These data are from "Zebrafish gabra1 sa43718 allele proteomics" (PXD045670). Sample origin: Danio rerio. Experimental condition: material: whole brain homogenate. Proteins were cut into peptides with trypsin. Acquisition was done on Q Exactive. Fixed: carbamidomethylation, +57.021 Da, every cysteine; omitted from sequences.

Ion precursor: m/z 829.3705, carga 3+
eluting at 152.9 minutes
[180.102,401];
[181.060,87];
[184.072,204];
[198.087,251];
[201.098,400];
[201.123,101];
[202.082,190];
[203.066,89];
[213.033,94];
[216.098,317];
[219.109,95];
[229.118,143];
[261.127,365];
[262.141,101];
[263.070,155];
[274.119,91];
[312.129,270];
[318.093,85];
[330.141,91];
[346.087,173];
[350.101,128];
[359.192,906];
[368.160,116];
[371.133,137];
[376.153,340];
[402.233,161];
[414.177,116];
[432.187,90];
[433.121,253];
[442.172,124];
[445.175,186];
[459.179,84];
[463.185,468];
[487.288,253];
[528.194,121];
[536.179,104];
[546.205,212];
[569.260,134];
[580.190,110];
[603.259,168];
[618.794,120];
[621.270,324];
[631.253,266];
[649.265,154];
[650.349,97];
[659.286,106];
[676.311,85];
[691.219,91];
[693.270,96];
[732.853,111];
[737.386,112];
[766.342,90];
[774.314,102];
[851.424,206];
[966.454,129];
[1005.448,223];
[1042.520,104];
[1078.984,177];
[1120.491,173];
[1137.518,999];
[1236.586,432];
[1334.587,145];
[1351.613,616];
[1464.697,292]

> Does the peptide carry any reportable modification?
No, nothing to report.

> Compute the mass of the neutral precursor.
The value is 2485.090 Da, the product of (m/z − 1.00728) and 3.

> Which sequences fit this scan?
GGSQFSDDDLLDVGNDNSYKPDK 0.99

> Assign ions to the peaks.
{"262.141": "y2", "359.192": "y3", "180.102": "y3++", "487.288": "y4", "650.349": "y5", "737.386": "y6", "851.424": "y7", "966.454": "y8", "1137.518": "y10", "569.260": "y10++", "1236.586": "y11", "618.794": "y11++", "1351.613": "y12", "676.311": "y12++", "1464.697": "y13", "732.853": "y13++", "1005.448": "y18++", "1078.984": "y19++", "202.082": "b3", "330.141": "b4", "1120.491": "y10-NH3", "1334.587": "y12-NH3", "184.072": "b3-H2O", "312.129": "b4-H2O", "198.087": "int. SQ-H2O", "201.123": "int. DL-CO", "203.066": "int. SD", "216.098": "int. SQ", "229.118": "int. DL", "318.093": "int. SDD", "346.087": "int. DDD", "433.121": "int. SDDD"}

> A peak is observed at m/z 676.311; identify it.
The m/z 676.311 peak is y12++, meaning the last 12 residues (DVGNDNSYKPDK), charge 2+.

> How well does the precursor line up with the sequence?
Theory gives m/z 829.3700; the error is then +0.6 ppm.

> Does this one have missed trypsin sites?
The peptide contains none.